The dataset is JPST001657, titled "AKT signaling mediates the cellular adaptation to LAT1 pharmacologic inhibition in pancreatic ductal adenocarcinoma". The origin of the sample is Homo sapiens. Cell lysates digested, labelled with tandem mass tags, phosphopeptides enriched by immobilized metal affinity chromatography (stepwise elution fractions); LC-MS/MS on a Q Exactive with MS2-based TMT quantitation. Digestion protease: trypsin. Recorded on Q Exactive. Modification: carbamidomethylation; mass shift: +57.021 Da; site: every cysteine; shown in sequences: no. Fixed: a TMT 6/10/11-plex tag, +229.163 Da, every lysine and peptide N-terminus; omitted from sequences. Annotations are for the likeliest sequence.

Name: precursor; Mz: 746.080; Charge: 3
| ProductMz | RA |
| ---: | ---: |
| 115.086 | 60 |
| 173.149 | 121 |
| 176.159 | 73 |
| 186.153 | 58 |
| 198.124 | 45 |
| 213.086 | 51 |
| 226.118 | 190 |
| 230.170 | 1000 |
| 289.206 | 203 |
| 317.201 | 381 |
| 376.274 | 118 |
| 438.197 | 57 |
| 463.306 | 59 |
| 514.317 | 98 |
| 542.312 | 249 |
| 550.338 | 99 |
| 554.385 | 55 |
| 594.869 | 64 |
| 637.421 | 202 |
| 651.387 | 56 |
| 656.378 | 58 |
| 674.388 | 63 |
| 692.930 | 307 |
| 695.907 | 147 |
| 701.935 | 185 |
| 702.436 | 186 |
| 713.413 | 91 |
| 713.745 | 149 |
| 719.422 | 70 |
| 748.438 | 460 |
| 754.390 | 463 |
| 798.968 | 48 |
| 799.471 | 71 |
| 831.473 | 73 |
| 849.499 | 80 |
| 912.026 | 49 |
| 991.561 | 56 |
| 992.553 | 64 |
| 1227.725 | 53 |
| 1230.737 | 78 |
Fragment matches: 376.274 y1 +K, 463.306 y2 +S, 550.338 y3 +S, 651.387 y4 +T, 748.438 y5 +P, 317.201 b1 +S, 542.312 b3 +PQ, 754.390 b5 +PD, 831.473 y6-H3PO4, 594.869 y7-H3PO4(2+), 692.930 y9-H3PO4(2+), 798.968 y11-H3PO4(2+), 695.907 b9-H3PO4(2+), 289.206 a1, 514.317 a3, 713.413 precursor-H3PO4(3+), 198.124 internal PQ-CO, 213.086 internal PD, 226.118 internal PQ, 438.197 internal PQPD, 554.385 internal PVK, 230.170 whole tag, 713.745 precursor-H3PO4(3+) M+1, 799.471 y11-H3PO4(2+) M+1
Putative peptide: SPQPDPVKT[+79.9663]PTSSK
How sure: 99%
Alternative assignments: none found
Elemental formula: C87[13C]12H166N20[15N]3O32P
Calculated mass: 2235.2120 Da
Share of listed intensity explained: 76%
Backbone bonds with an ion: 8 of 13
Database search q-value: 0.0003
From protein: Proliferation marker protein Ki-67 (MKI67, P46013)
Taxon: Homo sapiens